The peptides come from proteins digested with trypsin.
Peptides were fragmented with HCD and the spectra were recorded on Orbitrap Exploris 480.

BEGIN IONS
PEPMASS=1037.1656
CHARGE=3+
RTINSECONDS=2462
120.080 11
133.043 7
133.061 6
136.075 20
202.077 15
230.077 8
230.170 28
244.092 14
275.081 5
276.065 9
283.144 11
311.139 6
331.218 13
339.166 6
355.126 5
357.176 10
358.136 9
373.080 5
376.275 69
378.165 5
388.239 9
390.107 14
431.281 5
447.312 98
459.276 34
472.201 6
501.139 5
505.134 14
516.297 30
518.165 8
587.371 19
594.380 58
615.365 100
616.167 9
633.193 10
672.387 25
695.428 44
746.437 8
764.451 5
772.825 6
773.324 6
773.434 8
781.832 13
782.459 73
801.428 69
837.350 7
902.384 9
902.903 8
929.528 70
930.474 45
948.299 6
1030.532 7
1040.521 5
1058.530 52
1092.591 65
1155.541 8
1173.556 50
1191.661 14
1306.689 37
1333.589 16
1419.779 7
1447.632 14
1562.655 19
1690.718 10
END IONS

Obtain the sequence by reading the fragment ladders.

Precursor m/z = 1037.1656, charge = 3+, neutral mass = 3108.475 Da.

y ladder, read from the C-terminal end, beginning with water plus a proton (19.018):
y1 376.275: +357.257 = K(+229.16)
y2 447.312: +71.037 = A
y3 594.380: +147.068 = F
y4 695.428: +101.048 = T
y5 782.459: +87.031 = S
y6 929.528: +147.069 = F
y7 1092.591: +163.063 = Y
y8 1191.661: +99.070 = V
y9 1306.689: +115.028 = D
y10 1419.779: +113.090 = L/I
Delta (MH+ - last y): 1689.70 = a stretch of undetermined residues

Series: b; read from: N-terminus; start: a proton (1.007):
b1 331.218: +330.211 = T with the terminal +229.16
b2 388.239: +57.021 = G
b3 459.276: +71.037 = A
b4 516.297: +57.021 = G
b5 615.365: +99.068 = V
b6 672.387: +57.022 = G
b7 801.428: +129.041 = E
b8 930.474: +129.046 = E
b9 1058.530: +128.056 = Q
b10 1173.556: +115.026 = D
b11 1333.589: +160.033 = C(+57.02)
b12 1447.632: +114.043 = N
b13 1562.655: +115.023 = D
b14 1690.718: +128.063 = Q

The match is the peptide [TMT6plex]-TGAGVGEEQDC[Carbamidomethyl]NDQIDVYFSTFAK[TMT6plex]. Its calculated mass is 3108.475 Da. Caveat: nothing in these steps tells L from I.

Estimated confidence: near certain
Peaks accounted for: 376.275 (y1) | 447.312 (y2) | 594.380 (y3) | 695.428 (y4) | 782.459 (y5) | 929.528 (y6) | 1092.591 (y7) | 1191.661 (y8) | 1306.689 (y9) | 1419.779 (y10) | 331.218 (b1) | 388.239 (b2) | 459.276 (b3) | 516.297 (b4) | 615.365 (b5) | 672.387 (b6) | 801.428 (b7) | 930.474 (b8) | 1058.530 (b9) | 1173.556 (b10) | 1333.589 (b11) | 1447.632 (b12) | 1562.655 (b13) | 1690.718 (b14) | 764.451 (y5-H2O) | 1040.521 (b9-H2O) | 1155.541 (b10-H2O) | 431.281 (a3) | 587.371 (a5) | 773.434 (a7) | 1030.532 (a9) | 230.077 (int ND) | 244.092 (int QD) | 275.081 (int C[Carbamidomethyl]N) | 276.065 (int DC[Carbamidomethyl]) | 283.144 (int YF-CO) | 311.139 (int YF) | 357.176 (int DQI) | 358.136 (int NDQ) | 378.165 (int DVY) | 390.107 (int DC[Carbamidomethyl]N) | 472.201 (int DQID) | 505.134 (int DC[Carbamidomethyl]ND) | 518.165 (int QDC[Carbamidomethyl]N) | 120.080 (Imm-F) | 133.043 (Imm-C(cam)) | 136.075 (Imm-Y) | 230.170 (tag ion)